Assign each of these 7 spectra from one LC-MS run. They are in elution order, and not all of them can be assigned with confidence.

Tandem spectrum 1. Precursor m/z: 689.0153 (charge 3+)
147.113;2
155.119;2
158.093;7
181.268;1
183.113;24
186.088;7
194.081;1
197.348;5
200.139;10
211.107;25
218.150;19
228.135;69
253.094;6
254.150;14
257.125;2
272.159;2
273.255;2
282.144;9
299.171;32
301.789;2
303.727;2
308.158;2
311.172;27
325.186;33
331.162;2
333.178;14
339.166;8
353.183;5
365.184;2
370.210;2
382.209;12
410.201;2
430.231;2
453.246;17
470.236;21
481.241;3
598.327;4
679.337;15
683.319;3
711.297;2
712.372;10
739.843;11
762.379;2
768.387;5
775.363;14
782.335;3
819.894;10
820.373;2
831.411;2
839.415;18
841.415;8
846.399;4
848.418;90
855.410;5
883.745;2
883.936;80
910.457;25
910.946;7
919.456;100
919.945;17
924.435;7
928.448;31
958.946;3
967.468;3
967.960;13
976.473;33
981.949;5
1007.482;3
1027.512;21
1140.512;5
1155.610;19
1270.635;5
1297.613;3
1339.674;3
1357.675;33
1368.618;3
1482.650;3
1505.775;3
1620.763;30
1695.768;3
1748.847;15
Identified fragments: y1 at 147.113, y2 at 218.150, y3 at 333.178, y4 at 470.236, y5 at 598.327, y6 at 712.372, y7 at 841.415, y8 at 928.448, y9 at 1027.512, y10 at 1155.610, y11 at 1270.635, y12 at 1357.675, y12^2 at 679.337, y16^2 at 848.418, y17^2 at 883.936, y18^2 at 919.456, y19^2 at 976.473, b2 at 228.135, b3 at 299.171, b4 at 370.210, y16-H2O^2 at 839.415, y17-H2O at 1748.847, y18-H2O^2 at 910.457, y18-NH3^2 at 910.946, y19-H2O^2 at 967.468, y19-NH3^2 at 967.960, b2-NH3 at 211.107, b3-NH3 at 282.144, b4-NH3 at 353.183, b5-NH3 at 410.201, a2 at 200.139, internal NA-CO at 158.093, internal NA at 186.088, internal HD at 253.094, internal AIS-H2O at 254.150, internal NAA at 257.125, internal AIS at 272.159, internal SDK at 331.162, internal GD[Dehydrated]AI at 339.166, internal SDKV at 430.231
Top hit: LNAAGD[Dehydrated]AISDKVSENKHDAK [0.85]
Elemental formula: C86H141N27O32
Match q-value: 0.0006

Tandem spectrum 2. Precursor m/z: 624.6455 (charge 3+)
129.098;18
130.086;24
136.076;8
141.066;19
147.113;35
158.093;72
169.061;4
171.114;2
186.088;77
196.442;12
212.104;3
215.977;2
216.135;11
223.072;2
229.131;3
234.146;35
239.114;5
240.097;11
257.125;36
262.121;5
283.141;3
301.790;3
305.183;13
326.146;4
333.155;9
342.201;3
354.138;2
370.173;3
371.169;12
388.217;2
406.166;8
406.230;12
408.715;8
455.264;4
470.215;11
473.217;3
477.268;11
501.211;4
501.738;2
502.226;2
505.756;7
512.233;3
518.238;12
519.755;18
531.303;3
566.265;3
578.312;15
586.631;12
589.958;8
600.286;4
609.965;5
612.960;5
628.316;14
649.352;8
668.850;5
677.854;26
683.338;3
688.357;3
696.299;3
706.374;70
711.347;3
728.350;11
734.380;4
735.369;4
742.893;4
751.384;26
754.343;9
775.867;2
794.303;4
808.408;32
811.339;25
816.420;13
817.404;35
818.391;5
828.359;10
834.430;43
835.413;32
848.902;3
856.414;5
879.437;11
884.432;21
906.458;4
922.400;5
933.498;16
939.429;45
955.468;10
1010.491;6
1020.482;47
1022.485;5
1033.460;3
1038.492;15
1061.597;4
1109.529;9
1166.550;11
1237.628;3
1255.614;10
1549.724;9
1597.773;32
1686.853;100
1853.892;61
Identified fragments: y1 at 147.113, y2 at 234.146, y3 at 305.183, y4 at 406.230, y5 at 477.268, y6 at 578.312, y7 at 649.352, y8 at 706.374, y9 at 834.430, y10 at 933.498, y11 at 1061.597, y11^2 at 531.303, y13 at 1255.614, y13^2 at 628.316, y14^2 at 677.854, y15^2 at 751.384, y16^2 at 808.408, y17 at 1686.853, y18^2 at 879.437, y18^3 at 586.631, b2 at 186.088, b3 at 257.125, b4 at 371.169, b5 at 518.238, b8 at 811.339, b9 at 939.429, b9^2 at 470.215, b10 at 1038.492, b10^2 at 519.755, b11 at 1166.550, y1-NH3 at 130.086, y2-H2O at 216.135, y4-H2O at 388.217, y8-H2O at 688.357, y9-H2O at 816.420, y9-NH3 at 817.404, y9-H2O^2 at 408.715, y13-H2O at 1237.628, y14-H2O^2 at 668.850, y17-NH3^2 at 835.413, b2-NH3 at 169.061, b3-H2O at 239.114, b3-NH3 at 240.097, b4-NH3 at 354.138, b5-NH3 at 501.211, b6-NH3 at 600.286, b8-NH3 at 794.303, b9-NH3 at 922.400, b10-H2O at 1020.482, b16-H2O at 1549.724, b16-NH3^2 at 775.867, a2 at 158.093, a3 at 229.131, internal NF at 262.121, internal ANF at 333.155
Top hit: NAANFVGDKVQGATATASK with a sodium ion in place of a proton (+21.982 Da); the site is not settled [0.90]

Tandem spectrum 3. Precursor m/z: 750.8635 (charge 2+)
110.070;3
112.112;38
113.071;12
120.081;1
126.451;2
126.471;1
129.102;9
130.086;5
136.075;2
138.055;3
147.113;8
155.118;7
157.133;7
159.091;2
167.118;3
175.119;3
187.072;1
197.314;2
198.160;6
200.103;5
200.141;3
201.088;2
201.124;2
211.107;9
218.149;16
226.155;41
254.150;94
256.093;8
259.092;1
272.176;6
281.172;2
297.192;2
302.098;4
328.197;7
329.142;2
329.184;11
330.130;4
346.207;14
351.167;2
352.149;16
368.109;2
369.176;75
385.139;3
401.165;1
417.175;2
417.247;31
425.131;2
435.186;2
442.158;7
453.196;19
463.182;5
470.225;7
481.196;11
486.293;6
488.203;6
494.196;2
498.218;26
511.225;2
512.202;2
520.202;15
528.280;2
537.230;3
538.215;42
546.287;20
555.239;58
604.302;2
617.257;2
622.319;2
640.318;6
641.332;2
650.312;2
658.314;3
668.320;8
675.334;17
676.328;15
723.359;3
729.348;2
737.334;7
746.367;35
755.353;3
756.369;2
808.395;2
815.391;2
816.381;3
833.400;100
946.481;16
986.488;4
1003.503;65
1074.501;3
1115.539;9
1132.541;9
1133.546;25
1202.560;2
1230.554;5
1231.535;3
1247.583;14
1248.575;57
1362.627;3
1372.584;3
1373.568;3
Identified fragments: y1 at 147.113, y2 at 218.149, y3 at 346.207, y4 at 417.247, y5 at 546.287, y6 at 675.334, y7 at 746.367, y8 at 833.400, y9 at 946.481, y10 at 1003.503, y11 at 1132.541, y12 at 1247.583, b2 at 254.150, b3 at 369.176, b4 at 498.218, b5 at 555.239, b6 at 668.320, b7 at 755.353, y1-H2O at 129.102, y1-NH3 at 130.086, y2-H2O at 200.141, y2-NH3 at 201.124, y3-H2O at 328.197, y3-NH3 at 329.184, y5-H2O at 528.280, y7-NH3 at 729.348, y8-H2O at 815.391, y8-NH3 at 816.381, y12-NH3 at 1230.554, b3-H2O at 351.167, b3-NH3 at 352.149, b4-NH3 at 481.196, b5-H2O at 537.230, b5-NH3 at 538.215, b6-H2O at 650.312, a1 at 112.112, a2 at 226.155, a4 at 470.225, internal EG at 187.072, internal AQ at 200.103, internal AE at 201.088, internal EE at 259.092, internal DEG at 302.098, internal EAQ at 329.142, internal AEE at 330.130, internal AEEA at 401.165
Top hit: [Delta:H(2)C(2)]-INDEGLSAEEAQAK [0.80]

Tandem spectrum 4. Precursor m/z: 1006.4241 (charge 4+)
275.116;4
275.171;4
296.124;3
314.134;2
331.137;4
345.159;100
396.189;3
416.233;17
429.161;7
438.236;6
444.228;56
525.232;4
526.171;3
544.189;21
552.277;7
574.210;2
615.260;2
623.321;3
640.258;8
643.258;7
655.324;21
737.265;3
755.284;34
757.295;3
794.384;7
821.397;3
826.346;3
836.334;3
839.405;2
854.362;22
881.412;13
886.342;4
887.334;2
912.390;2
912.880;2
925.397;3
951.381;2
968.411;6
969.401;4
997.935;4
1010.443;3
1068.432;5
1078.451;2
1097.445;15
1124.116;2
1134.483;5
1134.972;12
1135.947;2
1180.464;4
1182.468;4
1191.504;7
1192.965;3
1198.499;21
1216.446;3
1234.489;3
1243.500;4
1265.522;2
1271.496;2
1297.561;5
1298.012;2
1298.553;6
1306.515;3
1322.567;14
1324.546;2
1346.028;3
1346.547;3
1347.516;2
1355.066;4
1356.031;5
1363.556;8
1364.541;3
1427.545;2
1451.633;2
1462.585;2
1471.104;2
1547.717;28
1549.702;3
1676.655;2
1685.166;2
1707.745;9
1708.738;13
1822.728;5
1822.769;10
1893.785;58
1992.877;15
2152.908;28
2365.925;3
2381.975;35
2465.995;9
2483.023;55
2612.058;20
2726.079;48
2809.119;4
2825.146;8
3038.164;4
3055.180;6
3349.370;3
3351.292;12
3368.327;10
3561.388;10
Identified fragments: y2 at 275.171, y3 at 438.236, y4 at 552.277, y5 at 623.321, y7 at 794.384, y8 at 881.412, y9 at 1010.443, y12 at 1265.522, y13 at 1322.567, y15 at 1547.717, y16 at 1707.745, y16^2 at 854.362, y17 at 1822.769, y18 at 1893.785, y19 at 1992.877, y20 at 2152.908, y21^2 at 1134.483, y22 at 2381.975, y22^2 at 1191.504, y23 at 2483.023, y24 at 2612.058, y24^2 at 1306.515, y25 at 2726.079, y25^2 at 1363.556, y26 at 2825.146, y28 at 3055.180, y31 at 3368.327, b3 at 345.159, b4 at 444.228, b6 at 655.324, b8 at 839.405, b11 at 1198.499, b12 at 1297.561, y20-NH3^2 at 1068.432, y22-H2O^2 at 1182.468, y23-NH3 at 2465.995, y24-NH3^2 at 1298.012, y25-NH3^2 at 1355.066, y28-NH3 at 3038.164, y31-NH3 at 3351.292, y33-H2O at 3561.388, b8-H2O at 821.397, a4 at 416.233, internal PSE-H2O at 296.124, internal PSE at 314.134, internal PNPS at 396.189, internal PSED at 429.161, internal PNPSE at 525.232, internal PSEDD at 544.189, internal PNPSED at 640.258, internal PSEDDV at 643.258, b12+i at 1298.553, y16+i at 1708.738
Top hit: C[Carbamidomethyl]IAVPNPSEDDVNETNDC[Carbamidomethyl]VADC[Carbamidomethyl]PKGD[Dehydrated]GTESGNANYQK [0.70]; else C[Carbamidomethyl]IAVPNPSEDDVNETNDC[Carbamidomethyl]VADC[Carbamidomethyl]PKGDGT[Dehydrated]ESGNANYQK [0.15]
Same sequence; the site is what is uncertain.

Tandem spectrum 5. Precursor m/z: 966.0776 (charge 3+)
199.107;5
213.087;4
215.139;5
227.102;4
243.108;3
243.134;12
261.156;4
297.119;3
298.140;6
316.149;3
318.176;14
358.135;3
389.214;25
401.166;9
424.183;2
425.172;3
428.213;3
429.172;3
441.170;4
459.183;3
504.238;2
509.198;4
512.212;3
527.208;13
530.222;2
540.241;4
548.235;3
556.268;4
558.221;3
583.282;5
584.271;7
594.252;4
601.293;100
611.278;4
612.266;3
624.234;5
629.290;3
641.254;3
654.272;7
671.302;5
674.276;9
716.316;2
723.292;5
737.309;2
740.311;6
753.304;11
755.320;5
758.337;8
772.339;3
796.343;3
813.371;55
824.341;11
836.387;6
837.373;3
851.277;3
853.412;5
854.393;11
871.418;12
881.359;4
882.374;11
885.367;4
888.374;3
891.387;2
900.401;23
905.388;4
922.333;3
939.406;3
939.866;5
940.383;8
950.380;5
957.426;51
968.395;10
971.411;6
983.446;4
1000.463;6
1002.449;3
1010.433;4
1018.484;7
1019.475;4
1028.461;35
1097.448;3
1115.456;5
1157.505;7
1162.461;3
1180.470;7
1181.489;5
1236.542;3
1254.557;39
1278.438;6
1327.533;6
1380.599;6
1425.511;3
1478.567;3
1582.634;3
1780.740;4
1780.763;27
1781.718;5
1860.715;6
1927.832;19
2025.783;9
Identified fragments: y2 at 261.156, y3 at 318.176, y4 at 389.214, y5 at 504.238, y6 at 601.293, y7 at 716.316, y8 at 813.371, y9 at 900.401, y10 at 957.426, y11 at 1028.461, y12 at 1157.505, y13 at 1254.557, y15 at 1478.567, y19^2 at 939.866, y20 at 2025.783, y26^2 at 1327.533, y26^3 at 885.367, b2 at 243.134, b4 at 428.213, b5 at 556.268, b6 at 671.302, b7 at 772.339, b8 at 871.418, b9 at 1018.484, y6-H2O at 583.282, y6-NH3 at 584.271, y8-NH3 at 796.343, y10-H2O at 939.406, y10-NH3 at 940.383, y13-H2O at 1236.542, y15-H3PO4 at 1380.599, y17-H3PO4 at 1582.634, y19-H3PO4 at 1780.763, y19-H2O at 1860.715, y20-H3PO4 at 1927.832, y23-NH3^2 at 1162.461, b6-NH3 at 654.272, b7-NH3 at 755.320, b8-H2O at 853.412, b8-NH3 at 854.393, b9-H2O at 1000.463, a2 at 215.139, internal PT at 199.107, internal PD at 213.087, internal PE at 227.102, internal NQ at 243.108, internal PEA at 298.140, internal DTV at 316.149, internal NQD at 358.135, internal PTSD at 401.166, internal ANQD at 429.172, internal NQDT at 459.183
Top hit: IEANQDTVFPTSDGS[Phospho]PEAGSPDPDAGNK [0.95]
Elemental formula: C117H179N32O52P

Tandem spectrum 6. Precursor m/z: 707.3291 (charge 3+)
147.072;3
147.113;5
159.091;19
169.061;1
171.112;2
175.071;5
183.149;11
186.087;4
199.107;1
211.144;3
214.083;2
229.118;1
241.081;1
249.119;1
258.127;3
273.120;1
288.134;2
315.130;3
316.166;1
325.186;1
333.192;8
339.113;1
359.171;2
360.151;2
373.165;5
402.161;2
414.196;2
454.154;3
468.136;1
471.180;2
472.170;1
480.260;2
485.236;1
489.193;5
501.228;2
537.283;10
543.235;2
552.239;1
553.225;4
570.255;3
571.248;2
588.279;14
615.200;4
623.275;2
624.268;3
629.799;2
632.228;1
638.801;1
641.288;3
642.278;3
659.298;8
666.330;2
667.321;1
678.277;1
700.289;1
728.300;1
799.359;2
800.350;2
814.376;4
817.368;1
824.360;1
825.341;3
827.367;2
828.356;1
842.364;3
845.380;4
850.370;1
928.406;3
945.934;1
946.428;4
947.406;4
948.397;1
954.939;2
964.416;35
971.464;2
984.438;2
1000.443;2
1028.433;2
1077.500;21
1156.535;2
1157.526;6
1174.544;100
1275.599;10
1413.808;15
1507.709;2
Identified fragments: y1 at 147.113, y2 at 333.192, y3 at 480.260, y4 at 537.283, y5 at 666.330, y8 at 964.416, y9 at 1077.500, y10 at 1174.544, y11 at 1275.599, b2 at 175.071, b4 at 360.151, b5 at 489.193, b7 at 659.298, b8 at 845.380, b9 at 946.428, y2-NH3 at 316.166, y7-NH3 at 850.370, y10-H2O at 1156.535, y10-NH3 at 1157.526, b3-H2O at 214.083, b5-H2O at 471.180, b5-NH3 at 472.170, b6-H2O at 570.255, b7-H2O at 641.288, b7-NH3 at 642.278, b8-H2O at 827.367, b8-NH3 at 828.356, internal VA at 171.112, internal PI-CO at 183.149, internal GQ at 186.087, internal TP at 199.107, internal PI at 211.144, internal EV at 229.118, internal SGQ at 273.120, internal WT at 288.134, internal GQE at 315.130, internal AWT at 359.171, internal SGQE at 402.161, internal GQEV at 414.196, immonium W at 159.091
Top hit: SSGQEVAWTPID[Dehydrated]NSEGFWK [0.85]
Elemental formula: C96H134N24O31
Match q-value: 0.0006

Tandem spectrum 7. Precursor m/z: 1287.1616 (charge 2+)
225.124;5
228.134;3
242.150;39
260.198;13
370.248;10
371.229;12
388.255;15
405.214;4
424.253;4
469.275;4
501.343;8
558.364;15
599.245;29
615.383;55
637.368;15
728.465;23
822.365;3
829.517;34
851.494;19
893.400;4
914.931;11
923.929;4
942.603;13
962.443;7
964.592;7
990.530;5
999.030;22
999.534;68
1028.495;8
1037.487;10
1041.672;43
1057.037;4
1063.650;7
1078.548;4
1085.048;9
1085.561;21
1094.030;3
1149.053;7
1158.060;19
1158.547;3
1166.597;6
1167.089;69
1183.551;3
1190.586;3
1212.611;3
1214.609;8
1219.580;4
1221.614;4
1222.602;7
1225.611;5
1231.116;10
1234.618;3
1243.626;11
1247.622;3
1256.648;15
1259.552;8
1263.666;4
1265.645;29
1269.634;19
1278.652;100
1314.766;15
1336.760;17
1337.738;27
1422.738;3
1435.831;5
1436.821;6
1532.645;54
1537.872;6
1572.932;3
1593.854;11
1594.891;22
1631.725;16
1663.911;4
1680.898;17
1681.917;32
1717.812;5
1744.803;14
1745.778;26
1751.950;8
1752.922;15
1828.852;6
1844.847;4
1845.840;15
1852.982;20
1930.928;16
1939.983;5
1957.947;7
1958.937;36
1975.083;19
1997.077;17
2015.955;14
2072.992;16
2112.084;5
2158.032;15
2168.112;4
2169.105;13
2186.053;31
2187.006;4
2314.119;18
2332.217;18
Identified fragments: y2 at 260.198, y3 at 388.255, y4 at 501.343, y5 at 558.364, y6 at 615.383, y7 at 728.465, y8 at 829.517, y9 at 942.603, y10 at 1041.672, y13 at 1336.760, y14 at 1435.831, y16 at 1593.854, y17 at 1680.898, y18 at 1751.950, y19 at 1852.982, y21 at 1997.077, y21^2 at 999.030, y22 at 2112.084, y23 at 2169.105, y23^2 at 1085.048, y24^2 at 1166.597, b2 at 242.150, b3 at 405.214, b8 at 822.365, b9 at 893.400, b16 at 1532.645, b17 at 1631.725, b18 at 1744.803, b19 at 1845.840, b20 at 1958.937, b21 at 2015.955, b22 at 2072.992, b23 at 2186.053, b24 at 2314.119, y3-H2O at 370.248, y3-NH3 at 371.229, y17-NH3 at 1663.911, y21-NH3^2 at 990.530, y24-NH3^2 at 1158.060, y25-H2O^2 at 1221.614, b2-NH3 at 225.124, b13-H2O at 1219.580, b19-NH3 at 1828.852, p-NH3^2 at 1278.652, internal LGG at 228.134
Top hit: IQYGDGSTASGTVGTDVITLGGLQIK, carrying a sodium ion in place of a proton (+21.982 Da) at an undetermined site [0.90]

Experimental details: Species sampled: Sordaria macrospora. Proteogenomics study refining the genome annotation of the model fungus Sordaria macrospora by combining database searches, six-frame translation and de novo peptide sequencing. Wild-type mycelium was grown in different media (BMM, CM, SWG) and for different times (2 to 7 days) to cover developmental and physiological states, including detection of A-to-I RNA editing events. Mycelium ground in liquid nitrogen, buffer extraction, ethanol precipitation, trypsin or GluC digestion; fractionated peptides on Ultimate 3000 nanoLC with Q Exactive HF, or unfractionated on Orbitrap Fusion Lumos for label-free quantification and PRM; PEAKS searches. The sample: strain: R19027 (wild type); genotype: wild type; genome: PRJNA391581; material: mycelium; time: 7 days; medium: BMM liquid medium; method: trypsin digestion, pH 8. Proteins were subjected to digestion with trypsin.